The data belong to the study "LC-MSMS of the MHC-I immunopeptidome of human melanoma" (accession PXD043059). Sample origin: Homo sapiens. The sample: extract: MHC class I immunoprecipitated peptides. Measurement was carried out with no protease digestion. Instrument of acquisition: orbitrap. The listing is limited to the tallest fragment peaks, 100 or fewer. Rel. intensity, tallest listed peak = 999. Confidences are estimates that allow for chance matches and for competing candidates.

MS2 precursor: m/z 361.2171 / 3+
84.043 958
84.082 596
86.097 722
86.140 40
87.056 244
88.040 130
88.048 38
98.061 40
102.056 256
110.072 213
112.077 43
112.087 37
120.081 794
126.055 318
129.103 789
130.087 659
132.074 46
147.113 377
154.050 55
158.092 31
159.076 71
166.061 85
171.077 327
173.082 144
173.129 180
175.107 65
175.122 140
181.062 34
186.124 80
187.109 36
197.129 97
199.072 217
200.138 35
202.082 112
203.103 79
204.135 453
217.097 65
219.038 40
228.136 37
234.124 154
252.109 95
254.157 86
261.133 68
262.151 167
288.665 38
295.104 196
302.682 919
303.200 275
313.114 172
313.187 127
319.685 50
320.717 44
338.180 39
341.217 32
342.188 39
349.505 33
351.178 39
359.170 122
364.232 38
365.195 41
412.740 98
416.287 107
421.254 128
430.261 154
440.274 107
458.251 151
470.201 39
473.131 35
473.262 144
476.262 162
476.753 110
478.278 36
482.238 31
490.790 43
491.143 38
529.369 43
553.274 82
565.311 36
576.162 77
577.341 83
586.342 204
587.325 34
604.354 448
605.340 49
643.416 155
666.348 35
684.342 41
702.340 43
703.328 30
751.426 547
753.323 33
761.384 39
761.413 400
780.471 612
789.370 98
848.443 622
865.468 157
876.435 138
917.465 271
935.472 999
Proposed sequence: TTVHNIIVGK
Probability correct: 99%
Runners-up: none
PTMs: none
Molecular formula: C48H84N14O14
Theoretical neutral mass: 1080.6291 Da
Precursor mass error: +0.3 ppm
Matched intensity: 33%
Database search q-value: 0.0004
Source protein: Oxysterol-binding protein 1 (OSBP, P22059)
Organism: Homo sapiens
Measured neutral mass: 1080.629 Da
What each peak is:
129.10  y1-H2O
86.10  immonium L/I
130.09  y1-NH3
780.47  y7
84.08  immonium K-NH3
204.14  y2
147.11  y1
303.20  y3
87.06  immonium N
110.07  immonium H
643.42  y6
416.29  y4
440.27  y8++
553.27  b5
186.12  y2-H2O
203.10  b2
175.11  a2
529.37  y5
490.79  y9++
365.20  internal HNI
338.18  internal TVH
351.18  internal VHN
187.11  y2-NH3
478.28  internal HNII
666.35  b6
341.22  internal NII